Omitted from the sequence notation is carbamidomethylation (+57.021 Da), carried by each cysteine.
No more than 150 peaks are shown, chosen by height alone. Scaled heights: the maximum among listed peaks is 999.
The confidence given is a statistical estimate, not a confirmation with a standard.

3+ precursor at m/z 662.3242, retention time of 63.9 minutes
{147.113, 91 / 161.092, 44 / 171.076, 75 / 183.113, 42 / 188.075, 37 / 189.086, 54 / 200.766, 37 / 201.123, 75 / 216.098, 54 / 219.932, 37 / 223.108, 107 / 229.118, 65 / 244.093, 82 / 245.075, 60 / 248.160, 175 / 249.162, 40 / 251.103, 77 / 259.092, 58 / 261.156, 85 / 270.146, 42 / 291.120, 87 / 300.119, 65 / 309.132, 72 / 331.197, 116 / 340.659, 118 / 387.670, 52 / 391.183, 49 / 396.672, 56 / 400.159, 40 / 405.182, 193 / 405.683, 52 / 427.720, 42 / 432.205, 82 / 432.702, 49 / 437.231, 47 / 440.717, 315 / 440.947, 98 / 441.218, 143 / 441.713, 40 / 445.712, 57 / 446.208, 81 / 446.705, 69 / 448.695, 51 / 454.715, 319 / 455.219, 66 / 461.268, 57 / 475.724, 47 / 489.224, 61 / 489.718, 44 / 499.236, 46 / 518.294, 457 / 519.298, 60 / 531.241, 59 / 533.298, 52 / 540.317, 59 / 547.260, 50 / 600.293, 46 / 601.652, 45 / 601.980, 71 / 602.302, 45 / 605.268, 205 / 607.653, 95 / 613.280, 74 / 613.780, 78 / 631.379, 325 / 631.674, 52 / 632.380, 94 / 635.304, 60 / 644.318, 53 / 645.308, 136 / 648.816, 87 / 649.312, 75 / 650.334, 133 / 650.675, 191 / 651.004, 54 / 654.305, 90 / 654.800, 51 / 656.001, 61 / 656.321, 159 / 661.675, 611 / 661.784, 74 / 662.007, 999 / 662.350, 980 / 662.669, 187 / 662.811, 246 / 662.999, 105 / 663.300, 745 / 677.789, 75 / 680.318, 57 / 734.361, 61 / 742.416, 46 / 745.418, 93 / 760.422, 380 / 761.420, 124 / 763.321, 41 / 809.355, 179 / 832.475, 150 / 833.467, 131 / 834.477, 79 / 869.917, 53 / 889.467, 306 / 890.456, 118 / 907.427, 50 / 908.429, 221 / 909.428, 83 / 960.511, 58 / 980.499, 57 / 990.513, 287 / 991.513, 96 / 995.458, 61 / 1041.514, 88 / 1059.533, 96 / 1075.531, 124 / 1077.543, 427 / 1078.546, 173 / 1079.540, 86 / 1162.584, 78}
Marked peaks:
y1 147.113
internal-ST-CO 161.092
internal-ST-H2O 171.076
internal-VT-H2O 183.113
internal-ST 189.086
internal-VT 201.123
internal-QD-CO 216.098
internal-EV 229.118
internal-QD 244.093
internal-DE 245.075
y2 248.160
y2 isotope 249.162
internal-EE 259.092
b3-H2O 291.120
b3 309.132
b6++ 340.659
b7-NH3++ 396.672
b7++ 405.182
b7++ isotope 405.683
b4 437.231
b8-H2O++ 445.712
b8-NH3++ 446.208
b8++ 454.715
b8++ isotope 455.219
y4 461.268
b9-H2O++ 489.224
b9-NH3++ 489.718
y5 518.294
y5 isotope 519.298
b11++ 613.280
b11++ isotope 613.780
y6 631.379
y6 isotope 632.380
y12-H2O++ 644.318
p-H2O+++ 656.321
b6 680.318
y7-H2O 742.416
y7 760.422
y7 isotope 761.420
b7 809.355
y8 889.467
b8 908.429
b8 isotope 909.428
y9 990.513
y9 isotope 991.513
b9 995.458
y10-H2O 1059.533
y10 1077.543
y10 isotope 1078.546
What it could be:
- GNHKQDEVSTEELGNVTK - confident, 99%
PTMs: none | Molecular formula: C81H133N25O33 | Monoisotopic mass: 1983.9498 Da | Precursor error: +0.5 ppm | Bond coverage: 13 of 17 | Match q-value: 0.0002 | Organism: Saccharomyces cerevisiae

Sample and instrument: The sample is from Saccharomyces cerevisiae. The study asks how nucleocytoplasmic shuttling of the yeast mRNA decay factor Xrn1, imported by the karyopherin Kap120 through two nuclear localization sequences, controls mRNA synthesis and decay. Proteomics runs profile the interactome of FLAG-tagged Xrn1 purified from yeast. FLAG-tagged Xrn1 interactome affinity purified from yeast, separated by SDS-PAGE, in-gel trypsin digestion, LC-MS/MS on Q Exactive. The sample: treatment: anti-FLAG pull-down (bait Xrn1-FLAG); extract: SDS-PAGE in-gel tryptic digest. Digestion enzyme: trypsin. Which instrument and fragmentation? Q Exactive and HCD.